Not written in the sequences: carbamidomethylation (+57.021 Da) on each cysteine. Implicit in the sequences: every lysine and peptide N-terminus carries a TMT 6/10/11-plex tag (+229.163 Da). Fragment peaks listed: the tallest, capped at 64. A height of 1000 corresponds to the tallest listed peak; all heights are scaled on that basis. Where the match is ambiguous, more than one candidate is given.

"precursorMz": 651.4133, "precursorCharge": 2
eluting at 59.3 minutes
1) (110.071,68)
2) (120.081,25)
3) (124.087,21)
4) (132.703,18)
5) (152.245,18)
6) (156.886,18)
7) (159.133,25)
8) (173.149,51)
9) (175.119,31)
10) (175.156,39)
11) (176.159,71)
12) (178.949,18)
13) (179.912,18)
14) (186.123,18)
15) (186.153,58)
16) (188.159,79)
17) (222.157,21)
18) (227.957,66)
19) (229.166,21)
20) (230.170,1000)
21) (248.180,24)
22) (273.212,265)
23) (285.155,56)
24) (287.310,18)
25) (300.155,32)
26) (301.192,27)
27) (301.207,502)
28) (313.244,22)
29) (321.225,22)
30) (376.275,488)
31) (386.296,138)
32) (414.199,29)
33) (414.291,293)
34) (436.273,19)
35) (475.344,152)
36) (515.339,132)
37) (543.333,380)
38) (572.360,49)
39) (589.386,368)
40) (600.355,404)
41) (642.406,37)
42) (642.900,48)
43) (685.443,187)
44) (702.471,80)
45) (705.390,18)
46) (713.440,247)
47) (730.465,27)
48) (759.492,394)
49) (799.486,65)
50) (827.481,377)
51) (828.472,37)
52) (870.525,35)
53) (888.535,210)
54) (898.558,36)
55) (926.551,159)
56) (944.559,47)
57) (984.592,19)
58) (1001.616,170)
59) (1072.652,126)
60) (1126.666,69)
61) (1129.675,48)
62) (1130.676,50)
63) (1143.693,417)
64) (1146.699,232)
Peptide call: ALEGINVK
ID confidence: 0.99
PTMs: only the fixed ones | Molecular formula: C53[13C]8H106N12[15N]2O16 | Calculated mass: 1300.8120 Da | Precursor error: +0.0 ppm | Matched intensity: 77% | Bond coverage: 7 of 7 | Source protein: Large ribosomal subunit protein P1 (RpLP1, P08570) | Position in protein: 50-57 | Order not fixed by the main ion series: none
Assignments: {"whole tag": 230.170, "a1": 273.212, "internal GIN": 285.155, "internal LEG": 300.155, "b1": 301.207, "y1": 376.275, "a2": 386.296, "internal EGIN": 414.199, "b2": 414.291, "y2": 475.344, "a3": 515.339, "b3": 543.333, "y3-NH3": 572.360, "y3": 589.386, "b4": 600.355, "prec-H2O²⁺": 642.406, "prec-NH3²⁺": 642.900, "y4-NH3": 685.443, "y4": 702.471, "b5": 713.440, "y5": 759.492, "a6": 799.486, "b6": 827.481, "y6-H2O": 870.525, "y6": 888.535, "a7": 898.558, "b7": 926.551, "y7-NH3": 984.592, "y7": 1001.616}

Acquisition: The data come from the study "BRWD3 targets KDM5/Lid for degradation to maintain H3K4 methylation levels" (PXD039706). The specimen is from Drosophila melanogaster. Digestion of the proteins employed trypsin. Data were collected with HCD fragmentation on Orbitrap Fusion.